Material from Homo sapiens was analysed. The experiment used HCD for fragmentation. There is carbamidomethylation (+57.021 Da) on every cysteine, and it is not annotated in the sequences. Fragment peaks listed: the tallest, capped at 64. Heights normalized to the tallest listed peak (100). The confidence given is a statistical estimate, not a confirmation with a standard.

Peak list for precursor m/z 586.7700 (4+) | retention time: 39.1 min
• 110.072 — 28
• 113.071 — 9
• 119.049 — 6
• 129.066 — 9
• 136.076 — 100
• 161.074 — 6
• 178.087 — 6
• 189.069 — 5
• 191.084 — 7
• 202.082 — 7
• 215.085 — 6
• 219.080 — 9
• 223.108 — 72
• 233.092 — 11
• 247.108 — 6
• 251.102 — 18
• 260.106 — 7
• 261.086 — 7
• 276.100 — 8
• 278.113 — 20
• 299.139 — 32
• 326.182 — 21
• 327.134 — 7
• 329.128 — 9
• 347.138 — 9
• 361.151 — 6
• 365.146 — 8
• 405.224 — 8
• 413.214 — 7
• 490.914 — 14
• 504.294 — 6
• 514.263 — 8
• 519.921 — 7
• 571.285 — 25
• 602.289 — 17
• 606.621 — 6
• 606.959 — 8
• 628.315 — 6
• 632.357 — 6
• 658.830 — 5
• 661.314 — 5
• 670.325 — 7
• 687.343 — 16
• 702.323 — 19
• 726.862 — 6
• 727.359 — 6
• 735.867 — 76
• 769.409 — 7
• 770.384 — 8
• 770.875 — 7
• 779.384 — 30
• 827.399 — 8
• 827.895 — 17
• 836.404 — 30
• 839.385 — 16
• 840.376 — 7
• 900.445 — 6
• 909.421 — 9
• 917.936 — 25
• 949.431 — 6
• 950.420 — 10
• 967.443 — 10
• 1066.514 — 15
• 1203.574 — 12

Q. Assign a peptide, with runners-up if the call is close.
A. AGMSYYNSPGLHVQHMGTSHGI
Confidence: high, 99%

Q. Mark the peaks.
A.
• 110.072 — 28 imm H
• 113.071 — 9 ?
• 119.049 — 6 ?
• 129.066 — 9 b2
• 136.076 — 100 imm Y
• 161.074 — 6 GM-28 internal
• 178.087 — 6 ?
• 189.069 — 5 GM internal
• 191.084 — 7 MS-28 internal
• 202.082 — 7 NS internal
• 215.085 — 6 ?
• 219.080 — 9 MS internal
• 223.108 — 72 SY-28 internal
• 233.092 — 11 SY-18 internal
• 247.108 — 6 ?
• 251.102 — 18 SY internal
• 260.106 — 7 b3
• 261.086 — 7 ?
• 276.100 — 8 GMS internal
• 278.113 — 20 YN internal
• 299.139 — 32 YY-28 internal
• 326.182 — 21 y3
• 327.134 — 7 YY internal
• 329.128 — 9 b4-18
• 347.138 — 9 b4
• 361.151 — 6 ?
• 365.146 — 8 YNS internal
• 405.224 — 8 PGLH internal
• 413.214 — 7 y4
• 490.914 — 14 y14^3
• 504.294 — 6 PGLHV internal
• 514.263 — 8 y5
• 519.921 — 7 y15^3
• 571.285 — 25 y6
• 602.289 — 17 y11^2
• 606.621 — 6 ?
• 606.959 — 8 ?
• 628.315 — 6 ?
• 632.357 — 6 ?
• 658.830 — 5 y12^2
• 661.314 — 5 ?
• 670.325 — 7 ?
• 687.343 — 16 y13^2
• 702.323 — 19 y7
• 726.862 — 6 y14-18^2
• 727.359 — 6 y14-17^2
• 735.867 — 76 y14^2
• 769.409 — 7 ?
• 770.384 — 8 y15-18^2
• 770.875 — 7 y15-17^2
• 779.384 — 30 y15^2
• 827.399 — 8 y16-18^2
• 827.895 — 17 y16-17^2
• 836.404 — 30 y16^2
• 839.385 — 16 y8
• 840.376 — 7 ?
• 900.445 — 6 ?
• 909.421 — 9 y17-17^2
• 917.936 — 25 y17^2
• 949.431 — 6 y9-18
• 950.420 — 10 y9-17
• 967.443 — 10 y9
• 1066.514 — 15 y10
• 1203.574 — 12 y11

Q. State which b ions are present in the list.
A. b2, b3 and b4.

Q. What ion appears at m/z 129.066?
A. The signal at m/z 129.066 corresponds to b2, namely the first 2 residues (AG), charge 1+.